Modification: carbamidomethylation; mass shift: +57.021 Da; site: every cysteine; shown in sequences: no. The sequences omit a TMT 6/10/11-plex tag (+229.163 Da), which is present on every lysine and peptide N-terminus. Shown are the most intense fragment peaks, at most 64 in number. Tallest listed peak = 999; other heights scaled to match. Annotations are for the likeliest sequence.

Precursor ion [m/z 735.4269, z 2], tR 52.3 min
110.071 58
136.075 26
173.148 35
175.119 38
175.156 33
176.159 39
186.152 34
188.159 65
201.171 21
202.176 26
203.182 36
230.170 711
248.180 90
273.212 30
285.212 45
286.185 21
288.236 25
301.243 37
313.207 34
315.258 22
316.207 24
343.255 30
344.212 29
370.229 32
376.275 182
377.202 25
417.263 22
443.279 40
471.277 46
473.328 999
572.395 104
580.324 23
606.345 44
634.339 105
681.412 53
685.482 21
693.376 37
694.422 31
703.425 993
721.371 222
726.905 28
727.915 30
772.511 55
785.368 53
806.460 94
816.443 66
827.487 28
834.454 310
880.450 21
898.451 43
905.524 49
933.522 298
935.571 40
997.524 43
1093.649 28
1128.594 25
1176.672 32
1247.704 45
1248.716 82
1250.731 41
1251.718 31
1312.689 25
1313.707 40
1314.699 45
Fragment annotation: 376.275 y1 +K, 473.328 y2 +P, 572.395 y3 +V, 685.482 y4 +L, 772.511 y5 +S, 935.571 y6 +Y, 1093.649 y8 +GT, 377.202 b1 +M[Oxidation], 785.368 b5, 898.451 b6 +L, 997.524 b7 +V, 370.229 b2-CH4SO, 471.277 b3-CH4SO, 634.339 b4-CH4SO, 721.371 b5-CH4SO, 834.454 b6-CH4SO, 880.450 b6-H2O, 933.522 b7-CH4SO, 703.425 precursor-CH4SO(2+), 726.905 precursor-NH3(2+), 136.075 Imm-Y, 230.170 cleaved tag
Shortlist:
1. M[Oxidation]GTYSLVPK, 0.99
Calculated mass: 1468.8365 Da | Precursor mass error: +1.8 ppm | Matched intensity: 73% | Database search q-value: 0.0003 | Observed mass: 1468.839 Da | Order not shown by the fragments: G2-T3

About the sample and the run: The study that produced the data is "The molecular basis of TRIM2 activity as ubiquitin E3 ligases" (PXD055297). Species in the dataset: Homo sapiens and Mus musculus. Protease for the digest: trypsin. Ion dissociation was performed by HCD.